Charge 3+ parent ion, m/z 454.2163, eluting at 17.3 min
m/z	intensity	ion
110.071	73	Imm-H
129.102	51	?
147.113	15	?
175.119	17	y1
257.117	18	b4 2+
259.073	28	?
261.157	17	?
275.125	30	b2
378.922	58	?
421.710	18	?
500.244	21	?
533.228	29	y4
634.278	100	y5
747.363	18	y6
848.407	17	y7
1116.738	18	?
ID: HHHTTITNEDR
P(correct): 99%
Other contenders: none close
Modified residues: none; Monoisotopic mass: 1359.6280 Da; Mass error: -0.7 ppm; Protein: Transcription initiation factor TFIID subunit 3 (TAF3, Q12297); Residues: 221-231; Measured neutral mass: 1359.627 Da; Residues whose order the peaks leave open: H3-T4, N8-D10

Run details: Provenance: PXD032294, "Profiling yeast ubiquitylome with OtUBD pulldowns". Sample: Saccharomyces cerevisiae. Experimental condition: material: whole cell lysate, affinity pulldown eluate; medium: YPD; time: mid-exponential phase. The digesting enzyme was trypsin. Measurements were performed with Q Exactive as the instrument.